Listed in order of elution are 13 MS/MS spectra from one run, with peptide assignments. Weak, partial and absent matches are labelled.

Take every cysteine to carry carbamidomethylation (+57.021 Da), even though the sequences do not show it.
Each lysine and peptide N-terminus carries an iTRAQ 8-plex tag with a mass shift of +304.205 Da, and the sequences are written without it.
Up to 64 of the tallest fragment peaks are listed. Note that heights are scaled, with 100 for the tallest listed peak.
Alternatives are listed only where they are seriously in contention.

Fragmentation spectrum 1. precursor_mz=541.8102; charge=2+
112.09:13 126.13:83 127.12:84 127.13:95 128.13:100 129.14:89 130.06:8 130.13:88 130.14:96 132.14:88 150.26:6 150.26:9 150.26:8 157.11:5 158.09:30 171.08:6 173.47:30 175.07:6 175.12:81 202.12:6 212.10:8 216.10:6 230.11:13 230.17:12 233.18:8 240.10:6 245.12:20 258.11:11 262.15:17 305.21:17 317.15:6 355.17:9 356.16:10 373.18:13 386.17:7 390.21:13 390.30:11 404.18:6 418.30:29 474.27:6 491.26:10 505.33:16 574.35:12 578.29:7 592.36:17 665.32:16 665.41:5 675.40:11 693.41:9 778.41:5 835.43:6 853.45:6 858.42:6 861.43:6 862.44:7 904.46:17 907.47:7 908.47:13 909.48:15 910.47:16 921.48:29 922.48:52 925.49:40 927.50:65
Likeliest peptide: LSSTQSR (95%)
Marked peaks: y1 = 175.12; y1-NH3 = 158.09; b1 = 418.30; y2-NH3 = 245.12; b3 = 592.36; y2 = 262.15; tag ion = 305.21; b2 = 505.33; y6 = 665.32; y3-NH3 = 373.18; imm(R-NH3) = 112.09; y3 = 390.21; b3-H2O = 574.35; a1 = 390.30; b4-H2O = 675.40; y4 = 491.26; b4 = 693.41; y5 = 578.29; internal-STQ = 317.15; internal-SSTQ = 404.18; y1-H2O = 157.11; a4 = 665.41

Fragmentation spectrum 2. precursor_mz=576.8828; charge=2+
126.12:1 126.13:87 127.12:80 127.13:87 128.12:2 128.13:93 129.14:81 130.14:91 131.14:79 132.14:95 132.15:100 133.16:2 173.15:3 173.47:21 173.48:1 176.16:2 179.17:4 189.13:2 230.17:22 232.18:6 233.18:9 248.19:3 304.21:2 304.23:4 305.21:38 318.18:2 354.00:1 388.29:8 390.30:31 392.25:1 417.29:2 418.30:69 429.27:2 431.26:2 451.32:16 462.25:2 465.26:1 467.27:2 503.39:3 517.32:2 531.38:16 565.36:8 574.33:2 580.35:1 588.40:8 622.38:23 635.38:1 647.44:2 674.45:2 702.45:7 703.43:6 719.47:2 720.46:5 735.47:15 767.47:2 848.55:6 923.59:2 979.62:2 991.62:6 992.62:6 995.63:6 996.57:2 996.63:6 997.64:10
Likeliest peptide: no confident match

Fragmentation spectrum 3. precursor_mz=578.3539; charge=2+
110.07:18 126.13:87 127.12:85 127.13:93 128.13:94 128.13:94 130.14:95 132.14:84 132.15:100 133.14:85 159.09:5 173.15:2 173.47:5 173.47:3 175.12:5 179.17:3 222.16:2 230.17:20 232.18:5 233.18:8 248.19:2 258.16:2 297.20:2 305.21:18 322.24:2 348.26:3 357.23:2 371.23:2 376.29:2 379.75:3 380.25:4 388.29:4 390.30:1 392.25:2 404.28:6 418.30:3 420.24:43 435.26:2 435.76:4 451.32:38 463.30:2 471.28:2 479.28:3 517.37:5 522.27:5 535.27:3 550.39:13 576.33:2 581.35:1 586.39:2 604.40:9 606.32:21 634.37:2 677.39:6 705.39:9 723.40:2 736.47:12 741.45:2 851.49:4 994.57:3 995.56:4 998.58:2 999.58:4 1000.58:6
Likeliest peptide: no peptide assigned

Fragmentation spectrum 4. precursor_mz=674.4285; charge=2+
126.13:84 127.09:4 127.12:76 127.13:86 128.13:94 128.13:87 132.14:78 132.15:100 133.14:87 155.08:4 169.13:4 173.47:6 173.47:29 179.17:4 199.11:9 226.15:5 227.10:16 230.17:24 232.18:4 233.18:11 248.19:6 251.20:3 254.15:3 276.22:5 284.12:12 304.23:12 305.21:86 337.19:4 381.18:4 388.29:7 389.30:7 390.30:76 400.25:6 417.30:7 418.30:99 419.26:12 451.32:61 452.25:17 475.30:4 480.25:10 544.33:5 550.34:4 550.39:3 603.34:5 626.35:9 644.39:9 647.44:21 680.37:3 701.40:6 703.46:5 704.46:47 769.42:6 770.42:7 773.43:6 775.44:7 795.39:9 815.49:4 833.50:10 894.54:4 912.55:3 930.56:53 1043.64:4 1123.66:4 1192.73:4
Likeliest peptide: LPEGPVK (95%)
Marked peaks: b1 = 418.30; tag ion = 305.21; a1 = 390.30; y1 = 451.32; y6 = 930.56; y4 = 704.46; y3 = 647.44; internal-PEG = 284.12; internal-PEGPV = 480.25; y5 = 833.50; b3 = 644.39; y5-H2O = 815.49; internal-PEGP = 381.18; y6-H2O = 912.55; internal-GPV = 254.15; y2 = 550.39

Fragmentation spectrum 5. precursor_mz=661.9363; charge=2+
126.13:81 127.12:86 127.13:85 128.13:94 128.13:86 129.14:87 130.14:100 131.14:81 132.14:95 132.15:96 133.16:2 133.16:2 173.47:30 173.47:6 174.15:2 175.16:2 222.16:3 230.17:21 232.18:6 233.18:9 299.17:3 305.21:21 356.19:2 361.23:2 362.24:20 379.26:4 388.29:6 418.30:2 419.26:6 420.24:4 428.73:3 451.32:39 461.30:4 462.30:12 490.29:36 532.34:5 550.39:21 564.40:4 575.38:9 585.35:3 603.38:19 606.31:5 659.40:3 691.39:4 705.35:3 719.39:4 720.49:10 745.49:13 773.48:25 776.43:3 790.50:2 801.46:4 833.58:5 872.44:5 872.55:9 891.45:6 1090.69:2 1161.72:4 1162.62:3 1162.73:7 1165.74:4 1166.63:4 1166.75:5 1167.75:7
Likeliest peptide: GQLGIVK (85%)
Marked peaks: y1 = 451.32; b2 = 490.29; b5 = 773.48; tag ion = 305.21; y2 = 550.39; b1 = 362.24; b3 = 603.38; a5 = 745.49; a2 = 462.30; y4 = 720.49; a3 = 575.38; b6 = 872.55; y5 = 833.58

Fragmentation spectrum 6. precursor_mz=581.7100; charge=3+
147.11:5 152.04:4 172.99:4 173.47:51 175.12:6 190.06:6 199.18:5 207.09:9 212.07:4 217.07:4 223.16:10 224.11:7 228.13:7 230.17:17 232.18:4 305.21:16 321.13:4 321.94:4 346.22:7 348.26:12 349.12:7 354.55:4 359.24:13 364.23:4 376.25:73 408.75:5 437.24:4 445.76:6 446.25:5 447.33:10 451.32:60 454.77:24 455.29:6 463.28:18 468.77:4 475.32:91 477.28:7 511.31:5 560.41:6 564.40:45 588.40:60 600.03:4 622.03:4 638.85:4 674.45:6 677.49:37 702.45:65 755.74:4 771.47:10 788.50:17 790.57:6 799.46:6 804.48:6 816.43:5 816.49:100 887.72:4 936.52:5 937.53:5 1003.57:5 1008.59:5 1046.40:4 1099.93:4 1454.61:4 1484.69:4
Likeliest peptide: AVLNNHILIK (99%)
Marked peaks: b5 = 816.49; b2 = 475.32; b1 = 376.25; b4 = 702.45; y1 = 451.32; b3 = 588.40; y2 = 564.40; y3 = 677.49; a5 = 788.50; tag ion = 305.21; a1 = 348.26; a2 = 447.33; internal-LN = 228.13; b6++ = 477.28; y4 = 790.57; a4 = 674.45; a3 = 560.41; b5-NH3 = 799.46; b6-NH3 iso1 = 937.53; b6-NH3 = 936.52; internal-HIL = 364.23; b6-NH3++ = 468.77

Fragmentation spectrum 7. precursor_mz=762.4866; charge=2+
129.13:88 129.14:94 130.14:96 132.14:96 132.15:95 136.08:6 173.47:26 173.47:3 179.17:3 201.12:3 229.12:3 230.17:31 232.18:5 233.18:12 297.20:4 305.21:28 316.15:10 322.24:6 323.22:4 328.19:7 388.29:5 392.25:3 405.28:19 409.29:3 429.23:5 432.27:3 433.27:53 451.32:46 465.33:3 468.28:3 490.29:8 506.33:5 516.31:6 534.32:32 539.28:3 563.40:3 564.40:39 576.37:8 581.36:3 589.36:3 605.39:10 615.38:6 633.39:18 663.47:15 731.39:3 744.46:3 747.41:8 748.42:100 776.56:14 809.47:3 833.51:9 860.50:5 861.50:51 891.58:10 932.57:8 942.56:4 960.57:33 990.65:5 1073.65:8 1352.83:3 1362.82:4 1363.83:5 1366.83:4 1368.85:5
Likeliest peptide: QTVDLVLK (90%)
Marked peaks: b4 = 748.42; b1 = 433.27; b5 = 861.50; y1 = 451.32; y2 = 564.40; b6 = 960.57; b2 = 534.32; tag ion = 305.21; a1 = 405.28; b3 = 633.39; y3 = 663.47; y4 = 776.56; a3 = 605.39; y5 = 891.58; internal-TVD = 316.15; a5 = 833.51; a6 = 932.57; b7 = 1073.65; internal-VDL = 328.19; b3-H2O = 615.38; b2-H2O = 516.31; a2 = 506.33; y6 = 990.65; internal-TVDL = 429.23; b6-H2O = 942.56; b4-NH3 = 731.39

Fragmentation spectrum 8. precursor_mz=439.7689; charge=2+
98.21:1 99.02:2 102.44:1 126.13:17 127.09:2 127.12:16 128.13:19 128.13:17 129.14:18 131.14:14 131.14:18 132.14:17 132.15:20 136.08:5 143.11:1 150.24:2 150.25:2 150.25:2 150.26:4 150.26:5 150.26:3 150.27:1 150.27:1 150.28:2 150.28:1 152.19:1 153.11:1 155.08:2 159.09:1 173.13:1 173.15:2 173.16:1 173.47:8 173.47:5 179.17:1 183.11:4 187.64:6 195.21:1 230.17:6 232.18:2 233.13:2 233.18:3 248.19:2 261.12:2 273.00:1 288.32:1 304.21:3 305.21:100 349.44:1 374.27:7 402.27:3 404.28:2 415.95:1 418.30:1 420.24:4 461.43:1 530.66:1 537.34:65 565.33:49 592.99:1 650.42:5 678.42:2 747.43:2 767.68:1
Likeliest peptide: not identified

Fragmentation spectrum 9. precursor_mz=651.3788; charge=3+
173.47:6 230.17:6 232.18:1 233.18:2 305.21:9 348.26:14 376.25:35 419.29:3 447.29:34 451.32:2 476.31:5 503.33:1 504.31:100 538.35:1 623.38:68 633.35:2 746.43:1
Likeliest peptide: YDLPTLSNHRK (60%)
Marked peaks: tag ion = 305.21; y1 = 451.32

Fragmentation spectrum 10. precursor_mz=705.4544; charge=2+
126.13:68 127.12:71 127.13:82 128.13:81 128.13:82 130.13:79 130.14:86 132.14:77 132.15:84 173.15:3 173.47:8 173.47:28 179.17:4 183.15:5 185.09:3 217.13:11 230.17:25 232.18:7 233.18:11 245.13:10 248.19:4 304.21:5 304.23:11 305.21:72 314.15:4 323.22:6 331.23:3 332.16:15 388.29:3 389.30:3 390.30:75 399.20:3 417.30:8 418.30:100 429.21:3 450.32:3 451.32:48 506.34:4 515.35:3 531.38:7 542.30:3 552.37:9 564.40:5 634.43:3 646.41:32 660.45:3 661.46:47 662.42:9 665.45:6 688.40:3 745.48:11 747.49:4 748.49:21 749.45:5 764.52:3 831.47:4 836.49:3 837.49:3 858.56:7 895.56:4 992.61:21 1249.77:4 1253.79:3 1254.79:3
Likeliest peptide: LPFSPIK (95%)
Marked peaks: b1 = 418.30; a1 = 390.30; tag ion = 305.21; y1 = 451.32; y3 = 661.46; y6 = 992.61; y4 = 748.49; internal-PFS = 332.16; b3 = 662.42; y2 = 564.40; b4 = 749.45; y5 = 895.56; internal-PFS-H2O = 314.15; b2 = 515.35; a3 = 634.43; internal-PFSP = 429.21; internal-PFSPI = 542.30

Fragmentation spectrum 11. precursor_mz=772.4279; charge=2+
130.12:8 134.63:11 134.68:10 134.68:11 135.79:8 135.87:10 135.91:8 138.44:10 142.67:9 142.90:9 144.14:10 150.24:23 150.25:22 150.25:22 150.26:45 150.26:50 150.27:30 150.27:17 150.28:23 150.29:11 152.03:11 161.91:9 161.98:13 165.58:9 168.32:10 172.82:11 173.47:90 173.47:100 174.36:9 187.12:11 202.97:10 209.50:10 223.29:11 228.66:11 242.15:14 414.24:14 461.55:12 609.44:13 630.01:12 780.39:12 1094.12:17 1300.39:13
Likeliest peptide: not identified

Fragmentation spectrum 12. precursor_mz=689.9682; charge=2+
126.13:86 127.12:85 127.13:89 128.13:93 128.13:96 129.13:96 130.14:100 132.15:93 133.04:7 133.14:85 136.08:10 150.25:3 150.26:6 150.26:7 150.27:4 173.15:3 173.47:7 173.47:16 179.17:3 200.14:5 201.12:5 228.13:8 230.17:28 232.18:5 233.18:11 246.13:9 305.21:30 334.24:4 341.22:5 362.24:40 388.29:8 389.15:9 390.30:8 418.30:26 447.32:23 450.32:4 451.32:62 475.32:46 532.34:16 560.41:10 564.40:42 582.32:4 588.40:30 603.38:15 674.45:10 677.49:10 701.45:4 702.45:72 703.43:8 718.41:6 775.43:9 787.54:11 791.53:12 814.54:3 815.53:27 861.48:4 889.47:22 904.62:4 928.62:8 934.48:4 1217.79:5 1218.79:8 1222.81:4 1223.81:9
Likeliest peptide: GLLNILK (95%)
Marked peaks: b4 = 702.45; y1 = 451.32; b2 = 475.32; y2 = 564.40; b1 = 362.24; b3 = 588.40; tag ion = 305.21; b5 = 815.53; a2 = 447.32; y4 = 791.53; a5 = 787.54; y3 = 677.49; a3 = 560.41; a4 = 674.45; b6 = 928.62; internal-LLN = 341.22; y5 = 904.62; a1 = 334.24

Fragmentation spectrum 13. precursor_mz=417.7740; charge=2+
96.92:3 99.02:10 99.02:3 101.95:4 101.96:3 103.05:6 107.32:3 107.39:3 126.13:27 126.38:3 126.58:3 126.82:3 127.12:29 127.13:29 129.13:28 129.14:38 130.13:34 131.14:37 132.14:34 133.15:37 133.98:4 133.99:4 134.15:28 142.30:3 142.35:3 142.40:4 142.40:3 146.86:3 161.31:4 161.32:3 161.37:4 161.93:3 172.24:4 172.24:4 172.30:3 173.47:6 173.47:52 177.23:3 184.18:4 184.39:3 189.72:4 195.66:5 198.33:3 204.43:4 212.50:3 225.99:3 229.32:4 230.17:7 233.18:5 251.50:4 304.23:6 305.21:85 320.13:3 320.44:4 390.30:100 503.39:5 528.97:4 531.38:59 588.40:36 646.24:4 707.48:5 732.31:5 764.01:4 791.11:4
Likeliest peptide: no confident match

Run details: Sample: Saccharomyces cerevisiae. Yeast digests labelled with TMTpro following the SL-TMT protocol; analysed on Orbitrap Fusion/Fusion Lumos by real-time search SPS-MS3 or high-resolution MS2. The sample was digested using trypsin. Fragmentation | HCD.